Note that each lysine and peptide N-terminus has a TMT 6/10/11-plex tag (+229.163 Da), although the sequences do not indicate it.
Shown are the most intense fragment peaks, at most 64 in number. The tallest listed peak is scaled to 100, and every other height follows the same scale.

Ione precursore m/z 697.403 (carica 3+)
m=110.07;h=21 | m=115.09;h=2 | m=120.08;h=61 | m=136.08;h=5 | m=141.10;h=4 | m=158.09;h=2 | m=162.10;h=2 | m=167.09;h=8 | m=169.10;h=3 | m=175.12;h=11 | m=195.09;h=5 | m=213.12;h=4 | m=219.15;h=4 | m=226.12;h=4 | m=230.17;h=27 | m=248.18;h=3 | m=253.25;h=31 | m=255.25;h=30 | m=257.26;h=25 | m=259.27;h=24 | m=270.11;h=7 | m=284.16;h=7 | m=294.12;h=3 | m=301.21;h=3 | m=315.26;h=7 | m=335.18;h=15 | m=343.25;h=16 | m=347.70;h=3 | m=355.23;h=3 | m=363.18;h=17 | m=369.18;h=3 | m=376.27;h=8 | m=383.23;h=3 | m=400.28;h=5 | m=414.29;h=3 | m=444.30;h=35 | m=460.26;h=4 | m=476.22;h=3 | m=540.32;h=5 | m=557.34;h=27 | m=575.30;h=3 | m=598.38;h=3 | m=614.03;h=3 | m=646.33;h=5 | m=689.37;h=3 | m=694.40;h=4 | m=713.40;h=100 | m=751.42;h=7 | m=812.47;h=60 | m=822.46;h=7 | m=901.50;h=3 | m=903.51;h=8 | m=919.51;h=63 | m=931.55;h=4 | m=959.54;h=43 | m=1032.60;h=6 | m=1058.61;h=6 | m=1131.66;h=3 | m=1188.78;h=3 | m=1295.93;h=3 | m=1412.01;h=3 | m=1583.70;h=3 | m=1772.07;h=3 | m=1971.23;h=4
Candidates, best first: unidentified
Observed mass: 2089.187 Da

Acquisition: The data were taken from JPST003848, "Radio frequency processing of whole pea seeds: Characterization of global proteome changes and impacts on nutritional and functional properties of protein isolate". The sample was taken from Lathyrus oleraceus subsp. oleraceus. Experimental condition: material: seed protein isolate. Digestion protease: trypsin. Measurements were performed with Q Exactive as the instrument.